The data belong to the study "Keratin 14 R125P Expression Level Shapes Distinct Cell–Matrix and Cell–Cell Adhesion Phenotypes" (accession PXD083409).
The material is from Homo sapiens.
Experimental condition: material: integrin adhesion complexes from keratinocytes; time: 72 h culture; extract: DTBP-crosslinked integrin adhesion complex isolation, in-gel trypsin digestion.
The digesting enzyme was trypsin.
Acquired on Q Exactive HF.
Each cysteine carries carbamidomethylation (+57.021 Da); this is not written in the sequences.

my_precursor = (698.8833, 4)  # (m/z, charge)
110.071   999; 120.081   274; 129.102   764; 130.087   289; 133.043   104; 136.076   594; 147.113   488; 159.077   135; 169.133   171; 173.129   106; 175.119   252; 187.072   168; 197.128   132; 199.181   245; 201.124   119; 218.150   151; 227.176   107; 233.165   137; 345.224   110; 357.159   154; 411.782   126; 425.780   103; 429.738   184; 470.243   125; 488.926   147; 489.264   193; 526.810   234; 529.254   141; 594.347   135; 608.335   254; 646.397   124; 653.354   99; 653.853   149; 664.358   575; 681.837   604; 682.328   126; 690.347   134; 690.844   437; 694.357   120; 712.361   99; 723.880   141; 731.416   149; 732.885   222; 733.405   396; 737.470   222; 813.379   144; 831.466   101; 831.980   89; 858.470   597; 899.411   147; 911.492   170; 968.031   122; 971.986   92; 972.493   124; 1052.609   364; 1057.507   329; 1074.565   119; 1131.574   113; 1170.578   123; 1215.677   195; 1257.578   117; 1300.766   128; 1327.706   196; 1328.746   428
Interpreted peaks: 147.113 [y1] | 218.150 [y2] | 646.397 [y6] | 858.470 [y8] | 429.738 [y8(2+)] | 1131.574 [y10] | 1327.706 [y12] | 664.358 [y12(2+)] | 732.885 [y13(2+)] | 488.926 [y13(3+)] | 971.986 [y17(2+)] | 737.470 [b6] | 425.780 [b7(2+)] | 1052.609 [b9] | 526.810 [b9(2+)] | 1215.677 [b10] | 608.335 [b10(2+)] | 1328.746 [b11] | 733.405 [b12(2+)] | 831.466 [b14(2+)] | 911.492 [b15(2+)] | 968.031 [b16(2+)] | 129.102 [y1-H2O] | 130.087 [y1-NH3] | 201.124 [y2-NH3] | 723.880 [y13-H2O(2+)] | 1300.766 [a11] | 169.133 [internal PV-CO] | 197.128 [internal PV] | 357.159 [internal PVC] | 470.243 [internal PVCL] | 682.328 [internal PVCLPD] | 110.071 [imm(H)] | 133.043 [imm(C(cam))] | 136.076 [imm(Y)] | 489.264 [y13(3+) M+1] | 972.493 [y17(2+) M+1]
Possible sequences:
1. LKRPIELSDYIHPVCLPDKQTAAK [0.99]
Elemental formula: C125H206N34O36S | Cleavages seen: 12 of 23 | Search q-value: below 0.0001 | Protein match: Prothrombin (F2, P00735) | Location: 471-494 | Protein's organism: Bos taurus | Neutral mass: 2791.504 Da | Residues whose order the peaks leave open: L1-E6, S8-D9, P13-V14, P17-D18, K19-A22